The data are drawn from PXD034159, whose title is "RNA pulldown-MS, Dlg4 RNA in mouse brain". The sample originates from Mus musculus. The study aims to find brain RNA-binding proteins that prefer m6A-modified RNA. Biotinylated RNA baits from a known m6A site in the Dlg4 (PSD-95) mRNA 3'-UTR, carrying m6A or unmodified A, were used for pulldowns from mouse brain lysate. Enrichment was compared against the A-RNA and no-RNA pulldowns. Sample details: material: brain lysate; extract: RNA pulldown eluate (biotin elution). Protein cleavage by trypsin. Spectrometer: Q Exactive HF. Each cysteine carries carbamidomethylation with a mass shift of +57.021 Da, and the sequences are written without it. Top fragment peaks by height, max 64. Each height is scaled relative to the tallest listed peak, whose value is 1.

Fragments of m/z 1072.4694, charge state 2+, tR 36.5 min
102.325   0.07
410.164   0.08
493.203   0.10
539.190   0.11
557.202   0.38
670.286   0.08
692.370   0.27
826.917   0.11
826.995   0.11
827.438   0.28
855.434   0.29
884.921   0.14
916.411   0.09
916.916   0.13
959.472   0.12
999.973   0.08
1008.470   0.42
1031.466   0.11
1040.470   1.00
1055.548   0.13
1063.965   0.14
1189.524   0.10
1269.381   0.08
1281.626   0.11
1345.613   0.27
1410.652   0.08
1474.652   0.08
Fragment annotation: y8+ (959.472) | y10+ +DD (1189.524) | y12+ +GV (1345.613) | y13+ +E (1474.652) | y16++ +PM[+15.9949]I (916.411) | b5+ (410.164) | b6+ +M[+15.9949] (557.202) | b7+ +I (670.286) | y13-CH4SO+ (1410.652) | b6-CH4SO+ (493.203) | b6-H2O+ (539.190) | p-CH4SO++ (1040.470) | p-NH3++ (1063.965) | y16++ iso1 (916.916)
Possible sequences:
* [-17.0265]-QGGSPM[+15.9949]IEGVDDAKEM[+15.9949]AHTR | 90%
PTMs: cyclisation to pyroglutamate on the N-terminus, oxidation on M6 and oxidation on M16
Monoisotopic mass: 2142.9310 Da
Backbone bonds with an ion: 7 of 19
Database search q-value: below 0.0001
Neutral mass: 2142.924 Da
Order not shown by the fragments: Q1-S4, G9-V10, A13-R20